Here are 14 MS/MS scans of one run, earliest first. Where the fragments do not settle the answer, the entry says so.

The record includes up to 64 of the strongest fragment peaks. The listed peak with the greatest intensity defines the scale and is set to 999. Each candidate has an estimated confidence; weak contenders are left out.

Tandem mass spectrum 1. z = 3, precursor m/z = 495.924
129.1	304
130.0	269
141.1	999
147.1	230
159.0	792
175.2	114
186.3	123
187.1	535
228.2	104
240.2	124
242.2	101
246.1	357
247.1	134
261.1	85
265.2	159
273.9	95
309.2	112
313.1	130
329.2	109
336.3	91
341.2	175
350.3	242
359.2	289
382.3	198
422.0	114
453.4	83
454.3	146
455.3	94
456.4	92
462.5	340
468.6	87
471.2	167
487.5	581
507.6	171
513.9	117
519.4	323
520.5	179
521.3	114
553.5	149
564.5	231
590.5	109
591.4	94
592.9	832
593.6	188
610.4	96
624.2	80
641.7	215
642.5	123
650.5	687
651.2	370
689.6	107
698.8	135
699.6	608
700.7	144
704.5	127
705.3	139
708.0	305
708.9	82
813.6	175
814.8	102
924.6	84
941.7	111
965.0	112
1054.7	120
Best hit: ADN[+0.9840]GSVQNPDKIVK
Reliability: 0.98
Alternatives: none close
Cleavages seen: 9 of 13; Order not fixed by the main ion series: G4-V6, P9-D10, K11-I12
Ion assignments: 592.9 is y(11)++; 159.0 is a(2); 650.5 is y(12)++; 699.6 is y(6); 487.5 is y(4); 187.1 is b(2); 246.1 is y(2); 708.0 is y(13)++; 129.1 is y(1)-H2O; 359.2 is b(4) or y(3); 350.3 is y(6)++; 564.5 is y(10)++ or b(11)++; 147.1 is y(1); 341.2 is b(4)-H2O or y(3)-H2O; 813.6 is y(7); 700.7 is y(6) iso1; 941.7 is y(8); 228.2 is y(2)-H2O; 814.8 is y(7) iso1

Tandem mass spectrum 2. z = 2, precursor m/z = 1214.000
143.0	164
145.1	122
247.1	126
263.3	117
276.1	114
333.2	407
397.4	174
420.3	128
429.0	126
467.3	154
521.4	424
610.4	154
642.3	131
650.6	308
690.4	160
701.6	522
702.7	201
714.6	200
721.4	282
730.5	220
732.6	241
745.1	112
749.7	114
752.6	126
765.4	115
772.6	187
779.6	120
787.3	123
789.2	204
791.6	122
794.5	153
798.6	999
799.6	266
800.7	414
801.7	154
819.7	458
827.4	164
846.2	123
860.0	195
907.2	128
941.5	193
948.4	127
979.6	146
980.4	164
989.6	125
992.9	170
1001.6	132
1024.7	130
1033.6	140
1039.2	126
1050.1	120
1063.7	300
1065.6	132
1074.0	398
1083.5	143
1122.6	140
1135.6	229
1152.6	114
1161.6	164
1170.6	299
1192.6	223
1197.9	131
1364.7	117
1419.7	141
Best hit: AN[+0.9840]GEASEEEESTEGGEVAETSGTR
Reliability: 0.80
Alternatives: none close
Ion assignments: 819.7 is y(16)++; 521.4 is y(5); 333.2 is y(3); 1063.7 is y(11); 721.4 is y(7); 1192.6 is y(12); 789.2 is b(8); 642.3 is b(7)-H2O; 420.3 is y(4); 989.6 is y(10)-NH3; 276.1 is y(2)

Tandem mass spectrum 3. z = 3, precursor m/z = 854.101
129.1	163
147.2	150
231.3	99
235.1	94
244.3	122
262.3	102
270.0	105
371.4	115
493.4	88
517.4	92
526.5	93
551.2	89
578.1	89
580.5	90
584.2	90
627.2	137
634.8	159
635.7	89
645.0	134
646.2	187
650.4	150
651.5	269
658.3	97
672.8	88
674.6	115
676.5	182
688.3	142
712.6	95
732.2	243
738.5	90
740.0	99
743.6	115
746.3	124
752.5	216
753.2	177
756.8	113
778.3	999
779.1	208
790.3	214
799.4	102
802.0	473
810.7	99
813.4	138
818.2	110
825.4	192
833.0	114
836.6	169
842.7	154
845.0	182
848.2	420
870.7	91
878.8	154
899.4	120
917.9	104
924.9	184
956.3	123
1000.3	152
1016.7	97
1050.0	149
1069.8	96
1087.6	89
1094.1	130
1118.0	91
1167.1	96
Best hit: GVAPHVFERKEEAQAFLGTTEDK as its M+1 isotope
Reliability: 0.80
Alternatives: none close
Ion assignments: 778.3 is y(20)+++; 802.0 is y(21)+++; 825.4 is b(15)++; 129.1 is a(2) or y(1)-H2O; 1000.3 is y(17)++; 147.2 is y(1); 650.4 is y(6); 1050.0 is y(18)++; 899.4 is b(16)++; 262.3 is y(2); 1118.0 is y(19)++

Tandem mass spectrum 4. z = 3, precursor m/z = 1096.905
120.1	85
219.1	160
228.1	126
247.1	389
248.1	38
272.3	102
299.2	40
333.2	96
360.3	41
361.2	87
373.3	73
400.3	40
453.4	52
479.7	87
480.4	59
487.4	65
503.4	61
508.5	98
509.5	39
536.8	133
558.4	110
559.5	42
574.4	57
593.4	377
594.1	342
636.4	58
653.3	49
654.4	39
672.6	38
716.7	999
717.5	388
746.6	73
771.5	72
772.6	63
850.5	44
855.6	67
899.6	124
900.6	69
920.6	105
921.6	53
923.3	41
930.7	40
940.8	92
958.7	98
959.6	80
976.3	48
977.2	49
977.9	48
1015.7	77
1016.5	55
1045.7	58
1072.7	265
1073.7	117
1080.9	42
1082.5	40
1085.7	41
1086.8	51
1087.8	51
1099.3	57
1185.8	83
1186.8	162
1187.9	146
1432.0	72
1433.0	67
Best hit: unknown

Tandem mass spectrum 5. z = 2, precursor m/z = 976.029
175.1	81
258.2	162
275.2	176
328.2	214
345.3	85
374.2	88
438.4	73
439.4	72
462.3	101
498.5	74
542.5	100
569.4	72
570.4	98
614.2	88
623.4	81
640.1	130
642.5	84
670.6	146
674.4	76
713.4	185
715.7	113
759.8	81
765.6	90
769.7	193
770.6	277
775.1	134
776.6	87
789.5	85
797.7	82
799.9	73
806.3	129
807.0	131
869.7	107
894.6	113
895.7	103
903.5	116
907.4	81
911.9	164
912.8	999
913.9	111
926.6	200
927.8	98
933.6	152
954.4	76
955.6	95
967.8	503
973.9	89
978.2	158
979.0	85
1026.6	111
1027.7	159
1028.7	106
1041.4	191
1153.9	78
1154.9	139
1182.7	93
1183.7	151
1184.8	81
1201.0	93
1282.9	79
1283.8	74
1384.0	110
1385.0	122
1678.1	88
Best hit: GAPDDLTKLNGVGPQ[+0.9840]LVQK
Reliability: 0.55
Alternatives: GAPDDLTKLN[+0.9840]GVGPQLVQK [0.40]
The site of the modification is ambiguous.
Ion assignments, assuming the first: 770.6 is y(7); 926.6 is y(9); 713.4 is y(6); 275.2 is y(2); 258.2 is y(2)-NH3; 670.6 is b(7); 806.3 is y(15)++; 894.6 is b(9)-NH3; 869.7 is y(8); 927.8 is y(9) iso1; 374.2 is y(3); 642.5 is a(7); 1153.9 is y(11); 438.4 is b(5)-H2O; 569.4 is b(6)

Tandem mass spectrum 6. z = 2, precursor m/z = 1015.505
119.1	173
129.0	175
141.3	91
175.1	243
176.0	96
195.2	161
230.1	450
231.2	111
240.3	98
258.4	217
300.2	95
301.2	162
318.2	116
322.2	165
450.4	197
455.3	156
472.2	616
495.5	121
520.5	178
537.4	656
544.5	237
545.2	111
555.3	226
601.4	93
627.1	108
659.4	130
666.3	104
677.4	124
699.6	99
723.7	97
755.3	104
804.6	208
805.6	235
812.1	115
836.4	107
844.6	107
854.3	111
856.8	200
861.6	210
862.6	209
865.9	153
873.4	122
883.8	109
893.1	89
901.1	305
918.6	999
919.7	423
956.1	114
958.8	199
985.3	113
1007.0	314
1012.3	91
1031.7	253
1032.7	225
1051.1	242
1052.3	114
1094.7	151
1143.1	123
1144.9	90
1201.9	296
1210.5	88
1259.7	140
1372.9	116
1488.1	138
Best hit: TQAQN[+0.9840]GGGGGGLLGGPGLSGAFR
Reliability: 0.95
Alternatives: none close
Cleavages seen: 15 of 22; Order not fixed by the main ion series: T1-Q2, Q4-N5, P16-L18, G20-A21
Ion assignments: 918.6 is y(10); 537.4 is y(5); 230.1 is b(2); 919.7 is y(10) iso1; 901.1 is y(21)++; 1201.9 is y(13); 1031.7 is y(11); 175.1 is y(1); 544.5 is b(5); 861.6 is y(9); 804.6 is y(8); 450.4 is y(4); 520.5 is y(5)-NH3; 322.2 is y(2); 301.2 is b(3); 1094.7 is b(13)-H2O; 1372.9 is y(16); 844.6 is y(9)-NH3; 755.3 is b(9)-NH3; 601.4 is b(6); 1144.9 is y(12)

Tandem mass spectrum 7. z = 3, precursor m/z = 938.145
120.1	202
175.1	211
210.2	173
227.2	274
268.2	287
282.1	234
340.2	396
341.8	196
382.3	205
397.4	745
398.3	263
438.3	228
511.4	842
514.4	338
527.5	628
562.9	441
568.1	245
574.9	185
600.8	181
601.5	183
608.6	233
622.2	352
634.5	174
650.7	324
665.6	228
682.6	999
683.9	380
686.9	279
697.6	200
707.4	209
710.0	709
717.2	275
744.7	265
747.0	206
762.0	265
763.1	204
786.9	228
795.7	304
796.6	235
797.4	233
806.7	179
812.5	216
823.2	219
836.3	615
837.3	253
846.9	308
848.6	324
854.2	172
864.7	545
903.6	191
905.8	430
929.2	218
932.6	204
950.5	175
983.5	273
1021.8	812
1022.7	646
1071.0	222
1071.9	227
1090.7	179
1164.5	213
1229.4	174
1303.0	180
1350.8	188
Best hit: LFVDSSRSESQGTPVAEPELPAPELR as its M+1 isotope
Reliability: 0.60
Alternatives: none close
Ion assignments: 682.6 is y(6); 511.4 is b(9)++ or y(9)++; 1021.8 is y(9); 1022.7 is y(9) iso1; 514.4 is y(4); 795.7 is y(7); 175.1 is y(1); 120.1 is immonium F; 1303.0 is y(12)-H2O; 1090.7 is b(10)-H2O

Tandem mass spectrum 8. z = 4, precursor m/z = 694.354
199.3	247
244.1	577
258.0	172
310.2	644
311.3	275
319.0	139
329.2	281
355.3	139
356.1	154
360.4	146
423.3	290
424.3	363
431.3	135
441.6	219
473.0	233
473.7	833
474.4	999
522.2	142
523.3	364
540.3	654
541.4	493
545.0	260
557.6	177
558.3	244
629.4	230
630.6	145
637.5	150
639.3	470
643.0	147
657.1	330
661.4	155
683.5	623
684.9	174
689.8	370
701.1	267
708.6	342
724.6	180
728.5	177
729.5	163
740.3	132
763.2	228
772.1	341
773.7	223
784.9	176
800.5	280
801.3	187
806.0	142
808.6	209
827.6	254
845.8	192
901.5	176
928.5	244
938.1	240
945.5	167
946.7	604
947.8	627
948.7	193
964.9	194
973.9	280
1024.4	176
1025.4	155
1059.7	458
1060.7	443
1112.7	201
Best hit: unidentified

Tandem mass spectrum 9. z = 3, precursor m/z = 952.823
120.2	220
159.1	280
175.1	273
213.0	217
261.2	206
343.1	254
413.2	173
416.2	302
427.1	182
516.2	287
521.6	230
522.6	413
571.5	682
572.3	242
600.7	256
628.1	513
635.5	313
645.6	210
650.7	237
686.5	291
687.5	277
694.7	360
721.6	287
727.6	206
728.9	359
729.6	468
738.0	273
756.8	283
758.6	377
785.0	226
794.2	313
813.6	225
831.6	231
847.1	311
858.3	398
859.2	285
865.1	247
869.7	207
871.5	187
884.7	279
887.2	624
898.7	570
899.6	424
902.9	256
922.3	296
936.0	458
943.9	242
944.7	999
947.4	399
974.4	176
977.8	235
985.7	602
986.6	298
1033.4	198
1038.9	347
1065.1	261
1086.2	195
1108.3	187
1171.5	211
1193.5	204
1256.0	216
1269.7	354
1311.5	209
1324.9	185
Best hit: IHHQWQPDVLMAEEGVSPDTLALLR as its M+1 isotope
Reliability: 0.80
Alternatives: IHHQWQ[+0.9840]PDVLMAEEGVSPDTLALLR [0.05]
Deamidation and a 13C precursor both add about 1 Da.
Ion assignments, assuming the first: 571.5 is b(9)++ or y(11)++; 985.7 is y(9); 898.7 is y(8); 628.1 is b(10)++; 936.0 is b(16)++; 858.3 is y(16)++ or b(14)++; 728.9 is b(12)++; 416.2 is b(6)++; 986.6 is y(9) iso1; 686.5 is y(6); 516.2 is b(4); 159.1 is immonium W; 175.1 is y(1)

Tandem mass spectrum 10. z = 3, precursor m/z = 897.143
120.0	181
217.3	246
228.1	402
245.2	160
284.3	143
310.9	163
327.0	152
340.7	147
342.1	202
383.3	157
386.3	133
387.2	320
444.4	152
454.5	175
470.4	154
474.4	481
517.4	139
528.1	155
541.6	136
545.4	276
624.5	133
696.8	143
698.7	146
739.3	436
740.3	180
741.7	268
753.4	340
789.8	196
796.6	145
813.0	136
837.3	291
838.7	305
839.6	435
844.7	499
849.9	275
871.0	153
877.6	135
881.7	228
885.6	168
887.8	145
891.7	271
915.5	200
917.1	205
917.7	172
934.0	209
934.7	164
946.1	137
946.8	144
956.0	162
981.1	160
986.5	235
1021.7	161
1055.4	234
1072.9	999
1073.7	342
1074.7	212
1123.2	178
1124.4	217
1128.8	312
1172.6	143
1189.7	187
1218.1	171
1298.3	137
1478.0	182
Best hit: no confident match

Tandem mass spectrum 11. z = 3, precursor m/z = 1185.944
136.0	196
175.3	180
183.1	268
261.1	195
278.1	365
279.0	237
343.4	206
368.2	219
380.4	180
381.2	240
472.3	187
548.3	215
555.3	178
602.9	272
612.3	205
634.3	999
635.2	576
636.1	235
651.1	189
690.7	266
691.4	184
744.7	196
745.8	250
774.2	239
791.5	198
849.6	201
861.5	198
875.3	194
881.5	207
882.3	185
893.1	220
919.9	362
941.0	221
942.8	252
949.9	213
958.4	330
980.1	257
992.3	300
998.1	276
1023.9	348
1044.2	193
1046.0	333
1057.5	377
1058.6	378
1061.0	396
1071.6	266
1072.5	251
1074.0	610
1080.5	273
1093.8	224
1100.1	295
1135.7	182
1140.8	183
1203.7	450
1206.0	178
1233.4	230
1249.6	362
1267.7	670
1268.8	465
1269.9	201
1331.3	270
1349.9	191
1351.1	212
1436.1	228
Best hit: YNFPYPIGSVQKPNVGIVNSIPIGYM[+15.9949]AAGNTTR as its M+1 isotope
Reliability: 0.85
Alternatives: none close
Cleavages seen: 8 of 32; Order not fixed by the main ion series: Y1-N2, F3-Y5, P6-G16, I17-V18, N19-I21, P22-I23, G24-A28, G29-T32
Ion assignments: 1267.7 is y(12); 1268.8 is y(12) iso1; 1057.5 is y(10); 278.1 is b(2); 1436.1 is y(28)++; 548.3 is y(5); 881.5 is b(16)++; 791.5 is y(15)++; 136.0 is immonium Y; 261.1 is b(2)-NH3; 1135.7 is b(21)-H2O++; 175.3 is y(1)

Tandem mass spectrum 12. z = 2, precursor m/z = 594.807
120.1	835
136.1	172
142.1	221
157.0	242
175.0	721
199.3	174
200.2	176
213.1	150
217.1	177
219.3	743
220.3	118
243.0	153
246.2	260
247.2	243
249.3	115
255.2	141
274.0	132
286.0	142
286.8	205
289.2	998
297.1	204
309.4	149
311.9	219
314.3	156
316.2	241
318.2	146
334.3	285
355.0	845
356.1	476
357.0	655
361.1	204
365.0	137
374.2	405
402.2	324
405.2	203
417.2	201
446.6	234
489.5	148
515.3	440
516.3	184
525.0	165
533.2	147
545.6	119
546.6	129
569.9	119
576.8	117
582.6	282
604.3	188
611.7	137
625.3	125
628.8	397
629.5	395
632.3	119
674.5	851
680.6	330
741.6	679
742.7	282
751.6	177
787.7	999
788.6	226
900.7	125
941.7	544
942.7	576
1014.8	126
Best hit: [+43.0058]-MNIIEQLER
Reliability: 0.90
Alternatives: none close
Cleavages seen: 5 of 8; Order not fixed by the main ion series: M1-N2, L7-R9
Ion assignments: 787.7 is y(6); 289.2 is b(2); 674.5 is y(5); 175.0 is b(1) or y(1); 515.3 is b(4); 374.2 is a(3); 402.2 is b(3); 788.6 is y(6) iso1; 417.2 is y(3); 516.3 is b(4) iso1; 1014.8 is y(8) or b(8); 900.7 is y(7); 545.6 is y(4)

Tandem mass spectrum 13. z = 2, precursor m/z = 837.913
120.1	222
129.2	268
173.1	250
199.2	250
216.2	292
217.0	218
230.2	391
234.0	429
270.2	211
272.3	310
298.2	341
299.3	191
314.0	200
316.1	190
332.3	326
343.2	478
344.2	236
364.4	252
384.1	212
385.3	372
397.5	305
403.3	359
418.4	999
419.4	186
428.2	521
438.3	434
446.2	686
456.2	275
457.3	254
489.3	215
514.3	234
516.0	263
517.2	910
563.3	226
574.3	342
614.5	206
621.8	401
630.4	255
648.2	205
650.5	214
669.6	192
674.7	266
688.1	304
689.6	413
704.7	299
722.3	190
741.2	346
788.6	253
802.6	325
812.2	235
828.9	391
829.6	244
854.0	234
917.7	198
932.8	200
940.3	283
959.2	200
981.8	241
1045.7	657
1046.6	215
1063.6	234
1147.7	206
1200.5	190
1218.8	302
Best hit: no peptide assigned

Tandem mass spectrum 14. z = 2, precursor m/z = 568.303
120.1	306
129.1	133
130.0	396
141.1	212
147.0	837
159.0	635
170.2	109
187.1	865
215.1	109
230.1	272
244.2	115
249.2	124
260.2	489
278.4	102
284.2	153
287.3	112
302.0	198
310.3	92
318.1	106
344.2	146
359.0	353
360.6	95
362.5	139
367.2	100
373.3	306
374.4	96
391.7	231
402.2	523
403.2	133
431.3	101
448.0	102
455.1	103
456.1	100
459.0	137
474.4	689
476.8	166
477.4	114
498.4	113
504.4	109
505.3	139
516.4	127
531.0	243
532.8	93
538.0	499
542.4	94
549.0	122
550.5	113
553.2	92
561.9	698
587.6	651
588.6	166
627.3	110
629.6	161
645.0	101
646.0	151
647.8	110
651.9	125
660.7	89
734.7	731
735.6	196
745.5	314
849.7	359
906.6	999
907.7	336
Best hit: [+43.0058]-GEGDFLTLLK
Reliability: 0.85
Alternatives: none close
Cleavages seen: 8 of 9; Order not fixed by the main ion series: G1-E2
Ion assignments: 906.6 is y(8); 147.0 is y(1); 734.7 is y(6); 474.4 is y(4); 587.6 is y(5); 402.2 is b(4); 260.2 is y(2); 849.7 is y(7); 907.7 is y(8) iso1; 745.5 is b(7)-H2O; 120.1 is immonium F; 373.3 is y(3); 230.1 is b(2); 735.6 is y(6) iso1; 588.6 is y(5) iso1; 129.1 is y(1)-H2O; 403.2 is b(4) iso1; 287.3 is b(3); 374.4 is y(3) iso1

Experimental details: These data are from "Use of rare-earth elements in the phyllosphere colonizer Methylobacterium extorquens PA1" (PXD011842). The sample was prepared from Methylorubrum extorquens PA1. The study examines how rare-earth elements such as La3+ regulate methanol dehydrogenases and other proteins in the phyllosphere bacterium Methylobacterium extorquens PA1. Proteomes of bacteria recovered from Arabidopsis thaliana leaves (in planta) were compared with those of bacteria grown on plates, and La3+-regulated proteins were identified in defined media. Sample details: strain: PA1; material: bacterial cells. For digestion, trypsin was used. Fragmentation by HCD; spectra measured on Orbitrap Fusion. The fragment scans are low resolution (about ±0.5 m/z).